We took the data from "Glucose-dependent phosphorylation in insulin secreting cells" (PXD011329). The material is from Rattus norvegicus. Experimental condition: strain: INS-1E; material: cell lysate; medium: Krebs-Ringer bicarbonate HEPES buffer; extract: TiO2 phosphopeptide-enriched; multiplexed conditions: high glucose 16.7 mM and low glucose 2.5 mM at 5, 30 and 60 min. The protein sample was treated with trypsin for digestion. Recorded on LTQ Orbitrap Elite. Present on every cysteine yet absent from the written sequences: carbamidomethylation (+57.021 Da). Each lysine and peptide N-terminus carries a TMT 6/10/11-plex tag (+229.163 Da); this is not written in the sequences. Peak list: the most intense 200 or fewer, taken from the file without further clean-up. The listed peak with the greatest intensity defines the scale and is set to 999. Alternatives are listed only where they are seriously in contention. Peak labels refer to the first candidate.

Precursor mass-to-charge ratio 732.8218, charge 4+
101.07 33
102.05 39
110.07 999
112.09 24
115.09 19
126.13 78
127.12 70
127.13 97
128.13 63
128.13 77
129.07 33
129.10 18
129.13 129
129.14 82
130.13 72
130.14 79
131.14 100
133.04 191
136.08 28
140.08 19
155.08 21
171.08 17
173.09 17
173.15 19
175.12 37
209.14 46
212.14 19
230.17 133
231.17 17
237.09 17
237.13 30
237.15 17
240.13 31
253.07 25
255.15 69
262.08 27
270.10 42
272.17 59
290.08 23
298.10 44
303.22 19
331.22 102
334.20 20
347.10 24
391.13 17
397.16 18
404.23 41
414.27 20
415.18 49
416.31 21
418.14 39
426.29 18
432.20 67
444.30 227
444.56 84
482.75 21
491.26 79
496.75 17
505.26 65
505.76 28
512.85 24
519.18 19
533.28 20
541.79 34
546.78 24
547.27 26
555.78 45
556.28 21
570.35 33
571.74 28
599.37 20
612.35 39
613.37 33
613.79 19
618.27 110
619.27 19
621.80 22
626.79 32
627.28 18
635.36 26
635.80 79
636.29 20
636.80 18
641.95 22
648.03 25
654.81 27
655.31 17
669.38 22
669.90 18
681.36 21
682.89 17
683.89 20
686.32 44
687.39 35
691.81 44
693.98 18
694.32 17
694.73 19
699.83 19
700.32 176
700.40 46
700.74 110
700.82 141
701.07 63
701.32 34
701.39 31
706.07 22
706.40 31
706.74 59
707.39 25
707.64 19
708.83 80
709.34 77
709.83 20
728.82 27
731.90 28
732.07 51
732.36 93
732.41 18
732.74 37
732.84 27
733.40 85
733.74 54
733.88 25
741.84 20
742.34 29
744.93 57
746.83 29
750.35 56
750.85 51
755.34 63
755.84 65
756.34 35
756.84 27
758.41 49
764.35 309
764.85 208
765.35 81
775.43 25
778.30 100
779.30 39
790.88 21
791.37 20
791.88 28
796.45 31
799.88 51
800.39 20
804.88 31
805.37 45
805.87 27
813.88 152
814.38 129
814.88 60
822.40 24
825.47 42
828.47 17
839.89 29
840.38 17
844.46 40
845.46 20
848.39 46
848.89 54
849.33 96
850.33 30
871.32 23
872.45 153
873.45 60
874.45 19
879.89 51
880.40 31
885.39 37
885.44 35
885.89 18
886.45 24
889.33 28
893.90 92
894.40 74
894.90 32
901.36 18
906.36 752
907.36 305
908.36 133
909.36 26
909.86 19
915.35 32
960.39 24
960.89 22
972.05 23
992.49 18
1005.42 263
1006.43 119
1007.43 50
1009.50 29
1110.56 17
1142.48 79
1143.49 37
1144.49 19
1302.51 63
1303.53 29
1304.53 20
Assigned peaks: y1 = 175.12, y2 = 272.17, y3 = 432.20, y5 = 618.27, y6 = 778.30, y7 = 849.33, y8 = 906.36, y9 = 1005.42, y10 = 1142.48, y10^2+ = 571.74, y11 = 1302.51, y16^2+ = 960.39, b1 = 331.22, b2 = 444.30, b4 = 701.39, b5 = 758.41, b6 = 872.45, b7 = 1009.50, b7^2+ = 505.26, b8 = 1110.56, b8^2+ = 555.78, b9^2+ = 635.80, b10^2+ = 700.32, b11^2+ = 764.35, b12^2+ = 813.88, b13^2+ = 893.90, b14^3+ = 641.95, b16^3+ = 693.98, y2-NH3 = 255.15, y3-NH3 = 415.18, y8-NH3 = 889.33, y15-NH3^2+ = 901.36, b2-H2O = 426.29, b7-NH3 = 992.49, b7-NH3^2+ = 496.75, b8-H2O^2+ = 546.78, b8-NH3^2+ = 547.27, b9-H2O^2+ = 626.79, b9-NH3^2+ = 627.28, b10-NH3^2+ = 691.81, b11-H2O^2+ = 755.34, b11-NH3^2+ = 755.84, b12-H2O^2+ = 804.88, b12-NH3^2+ = 805.37, b13-NH3^2+ = 885.39, a1 = 303.22, a2 = 416.31, a6 = 844.46, internal GA = 129.07, internal HV-CO = 209.14, internal HV = 237.13, internal TC = 262.08, internal CH-CO = 270.10, internal CE = 290.08, internal CH = 298.10, internal CGE = 347.10, internal TCE = 391.13, internal VCH = 397.16, internal CEQ = 418.14, internal TCEQ = 519.18, imm Q = 101.07, imm E = 102.05, imm H = 110.07, imm R-NH3 = 112.09, imm C(cam) = 133.04, cleaved tag = 230.17, reporter = 126.13, reporter = 127.12, reporter = 127.13, reporter = 128.13, reporter = 128.13, reporter = 129.13, reporter = 129.14, reporter = 130.13, reporter = 130.14, reporter = 131.14, cleaved tag M+1 = 231.17, b7^2+ M+1 = 505.76, b8^2+ M+1 = 556.28, y5 M+1 = 619.27, b9^2+ M+1 = 636.29, b9^2+ M+2 = 636.80, b16^3+ M+1 = 694.32, b10^2+ M+1 = 700.82, b10^2+ M+2 = 701.32, b11-NH3^2+ M+1 = 756.34, b11^2+ M+1 = 764.85, b11^2+ M+2 = 765.35, y6 M+1 = 779.30, b12-NH3^2+ M+1 = 805.87, b12^2+ M+1 = 814.38, b12^2+ M+2 = 814.88, a6 M+1 = 845.46, y7 M+1 = 850.33, b6 M+1 = 873.45, b6 M+2 = 874.45, b13-NH3^2+ M+1 = 885.89, b13^2+ M+1 = 894.40, b13^2+ M+2 = 894.90, y8 M+1 = 907.36, y8 M+2 = 908.36, y8 M+3 = 909.36, y16^2+ M+1 = 960.89, y9 M+1 = 1006.43, y9 M+2 = 1007.43, y10 M+1 = 1143.49, y10 M+2 = 1144.49, y11 M+1 = 1303.53, y11 M+2 = 1304.53
Peptide: TLPCGNHTCEQVCHVGACGECPR
Estimated confidence: very high, 99%
Modified residues: only the fixed ones | Calculated monoisotopic mass: 2927.2556 Da | Intensity explained: 74% | Backbone bonds with an ion: 20 of 22 | Source protein: Nuclear transcription factor, X-box binding-like 1 (Nfxl1, F1LNF3) | Position in protein: 376-398 | Measured neutral mass: 2927.258 Da